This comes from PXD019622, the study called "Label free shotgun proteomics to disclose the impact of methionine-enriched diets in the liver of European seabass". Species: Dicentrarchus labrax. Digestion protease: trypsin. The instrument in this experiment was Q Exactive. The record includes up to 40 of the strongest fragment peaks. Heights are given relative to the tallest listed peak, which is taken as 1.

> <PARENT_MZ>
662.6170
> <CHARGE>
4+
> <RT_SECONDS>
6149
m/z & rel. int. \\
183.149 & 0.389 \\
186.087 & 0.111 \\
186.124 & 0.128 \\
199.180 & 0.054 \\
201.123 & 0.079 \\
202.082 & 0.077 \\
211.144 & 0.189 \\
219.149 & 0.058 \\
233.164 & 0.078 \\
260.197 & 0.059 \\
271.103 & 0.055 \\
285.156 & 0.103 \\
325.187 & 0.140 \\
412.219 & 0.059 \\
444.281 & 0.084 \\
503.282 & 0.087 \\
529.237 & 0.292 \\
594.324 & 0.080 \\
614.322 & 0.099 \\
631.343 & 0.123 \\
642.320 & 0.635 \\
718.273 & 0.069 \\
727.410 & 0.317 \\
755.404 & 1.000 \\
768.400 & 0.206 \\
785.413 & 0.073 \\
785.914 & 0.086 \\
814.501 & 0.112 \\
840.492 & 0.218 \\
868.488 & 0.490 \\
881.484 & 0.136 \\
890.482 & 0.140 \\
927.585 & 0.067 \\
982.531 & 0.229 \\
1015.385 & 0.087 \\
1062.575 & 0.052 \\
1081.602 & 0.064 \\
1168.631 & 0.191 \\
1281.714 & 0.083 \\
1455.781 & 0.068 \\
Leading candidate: RNEELILPINSSLSVTLHQDQLK
Posterior probability: 0.99
Modified residues: none
Elemental formula: C115H195N33O38
Precursor error: +1.8 ppm
Intensity explained: 83%
Bond coverage: 15 of 22
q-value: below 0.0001
Protein's organism: Dicentrarchus labrax
Residues the ladder does not order: R1-E4, P8-I9, D20-Q21, L22-K23
Fragment ions: 183.149: int(LP-CO); 201.123: int(SL); 202.082: int(NS); 211.144: int(LP); 260.197: y2; 325.187: int(PIN); 412.219: int(PINS); 503.282: y4; 529.237: b4; 614.322: a5; 631.343: y5; 642.320: b5; 727.410: a6; 755.404: b6; 768.400: y6; 785.413: y14++; 785.914: y14++ isotope; 840.492: a7; 868.488: b7; 881.484: y7; 890.482: y16++; 982.531: y8; 1081.602: y9; 1168.631: y10; 1281.714: y11; 1455.781: y13